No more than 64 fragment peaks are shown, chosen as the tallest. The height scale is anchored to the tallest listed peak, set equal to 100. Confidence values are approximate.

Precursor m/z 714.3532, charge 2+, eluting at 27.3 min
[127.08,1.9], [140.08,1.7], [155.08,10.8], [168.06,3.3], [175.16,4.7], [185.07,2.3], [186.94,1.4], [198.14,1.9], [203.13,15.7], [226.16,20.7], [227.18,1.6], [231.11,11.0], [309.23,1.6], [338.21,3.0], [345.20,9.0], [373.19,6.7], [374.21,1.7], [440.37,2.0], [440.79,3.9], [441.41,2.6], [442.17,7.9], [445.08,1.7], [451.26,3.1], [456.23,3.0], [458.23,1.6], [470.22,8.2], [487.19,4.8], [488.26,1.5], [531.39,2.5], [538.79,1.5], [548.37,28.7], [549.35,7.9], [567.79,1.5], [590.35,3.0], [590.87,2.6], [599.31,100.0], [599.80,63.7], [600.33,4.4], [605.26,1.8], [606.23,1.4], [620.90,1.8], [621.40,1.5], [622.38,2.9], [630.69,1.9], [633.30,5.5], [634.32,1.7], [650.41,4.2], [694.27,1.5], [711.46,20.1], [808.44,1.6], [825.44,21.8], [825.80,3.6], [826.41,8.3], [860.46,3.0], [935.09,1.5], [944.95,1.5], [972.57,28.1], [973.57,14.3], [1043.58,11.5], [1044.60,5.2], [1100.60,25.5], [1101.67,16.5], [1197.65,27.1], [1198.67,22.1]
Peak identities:
599.31,y10++
548.37,y4+
972.57,y7+
1197.65,y10+
1100.60,y9+
1198.67,y10+ iso1
825.44,y6+
711.46,y5+
1101.67,y9+ iso1
203.13,a2+
973.57,y7+ iso1
1043.58,y8+
231.11,b2+
549.35,y4+ iso1
1044.60,y8+ iso1
175.16,y1+
451.26,y3+
456.23,b5+
338.21,y2+
531.39,y4-NH3+
Candidates, best first:
1) TEPGAFNYPIYR (confident)
Modified residues: none | Elemental formula: C67H94N16O19 | Calculated monoisotopic mass: 1426.6881 Da | Precursor error: +2.6 ppm | Share of listed intensity explained: 63% | Cleavages seen: 10 of 11 | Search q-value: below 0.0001 | Order not shown by the fragments: T1-E2

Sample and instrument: In terms of species, the sample is from Nitrosopumilus maritimus SCM1. The sample: strain: SCM1; material: whole cells; medium: trace metal clean medium with 1 mM ammonia. Enzyme used for proteolysis: trypsin. Acquisition instrument: Orbitrap Fusion. Fragment masses are of low resolution, good to about 0.5 m/z.